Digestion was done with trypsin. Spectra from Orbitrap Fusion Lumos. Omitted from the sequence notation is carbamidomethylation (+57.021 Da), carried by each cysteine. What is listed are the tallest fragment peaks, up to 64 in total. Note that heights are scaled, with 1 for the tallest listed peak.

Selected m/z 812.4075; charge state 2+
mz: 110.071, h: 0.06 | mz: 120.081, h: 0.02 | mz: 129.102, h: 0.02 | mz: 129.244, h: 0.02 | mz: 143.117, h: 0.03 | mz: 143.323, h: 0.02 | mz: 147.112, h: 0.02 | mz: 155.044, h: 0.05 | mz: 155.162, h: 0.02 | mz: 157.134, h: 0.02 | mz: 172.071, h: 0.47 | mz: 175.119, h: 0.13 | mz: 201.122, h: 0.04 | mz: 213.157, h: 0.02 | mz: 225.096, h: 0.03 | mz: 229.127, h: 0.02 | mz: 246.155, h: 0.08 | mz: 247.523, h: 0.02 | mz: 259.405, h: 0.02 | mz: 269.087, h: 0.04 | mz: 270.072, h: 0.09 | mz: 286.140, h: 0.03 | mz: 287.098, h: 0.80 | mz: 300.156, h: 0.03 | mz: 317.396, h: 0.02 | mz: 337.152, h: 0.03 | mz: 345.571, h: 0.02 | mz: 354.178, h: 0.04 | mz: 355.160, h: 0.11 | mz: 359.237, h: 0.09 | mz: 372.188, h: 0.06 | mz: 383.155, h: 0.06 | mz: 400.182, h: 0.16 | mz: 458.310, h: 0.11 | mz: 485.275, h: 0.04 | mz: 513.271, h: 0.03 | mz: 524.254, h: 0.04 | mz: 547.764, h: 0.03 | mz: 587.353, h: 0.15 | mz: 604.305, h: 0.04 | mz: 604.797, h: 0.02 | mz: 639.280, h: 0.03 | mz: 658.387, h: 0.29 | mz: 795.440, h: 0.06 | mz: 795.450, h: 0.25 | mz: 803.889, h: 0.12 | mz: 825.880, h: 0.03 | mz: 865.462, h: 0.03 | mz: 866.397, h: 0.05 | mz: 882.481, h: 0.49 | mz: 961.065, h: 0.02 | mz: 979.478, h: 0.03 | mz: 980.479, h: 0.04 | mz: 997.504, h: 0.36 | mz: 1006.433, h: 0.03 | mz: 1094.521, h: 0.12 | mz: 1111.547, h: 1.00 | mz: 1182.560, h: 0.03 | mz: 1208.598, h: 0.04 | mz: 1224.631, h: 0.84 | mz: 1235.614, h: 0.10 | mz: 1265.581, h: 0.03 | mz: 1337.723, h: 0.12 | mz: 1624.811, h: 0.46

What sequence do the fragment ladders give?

The precursor ion at m/z 812.4075 carries charge 2+, so its neutral mass is 1622.800 Da.

y ions, from the C-terminus, starting at water plus a proton (19.018):
y1 175.119: +156.101 = R
y2 246.155: +71.036 = A
y3 359.237: +113.082 = L/I
y4 458.310: +99.073 = V
y5 587.353: +129.043 = E
y6 658.387: +71.034 = A
y7 795.450: +137.063 = H
y8 882.481: +87.031 = S
y9 997.504: +115.023 = D
y10 1111.547: +114.043 = N
y11 1224.631: +113.084 = L/I
y12 1337.723: +113.092 = L/I
From the last y ion to the intact peptide (MH+): 286.08 = an open gap

b series, N-terminal residue first, counted from a proton (1.007):
b2 172.071: +171.064 = a gap that fits G + N (order open)
b3 287.098: +115.027 = D
b4 400.182: +113.084 = L/I
b5 513.271: +113.089 = L/I
b? 1265.581: +752.310 = an open gap
Delta mass, final b ion to full peptide (MH+ minus water): 340.22 = an open gap

So far the sequence reads <gap 171.064>DLLNDSHAEVLAR, with masses in place of the unread parts. L = Leu or Ile.

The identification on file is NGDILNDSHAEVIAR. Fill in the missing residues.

171.064 Da is NG, whose residues add up to 171.064.
Its calculated mass is 1622.801 Da, and the precursor gives 1622.800.

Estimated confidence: confident
Ion assignments:
imm. H	110.071
b2-NH3	155.044
b2	172.071
y1	175.119
SH internal	225.096
y2-NH3	229.127
y2	246.155
b3-H2O	269.087
b3-NH3	270.072
GDI internal	286.140
b3	287.098
AEV internal	300.156
y3	359.237
a4	372.188
b4-NH3	383.155
b4	400.182
y4	458.310
a5	485.275
b5	513.271
y10-NH3^2	547.764
y5	587.353
y11-NH3^2	604.305
y6	658.387
y7	795.450
precursor-NH3^2	803.889
y8	882.481
y9-NH3	980.479
y9	997.504
y10-NH3	1094.521
y10	1111.547
y11	1224.631
b12	1265.581
y12	1337.723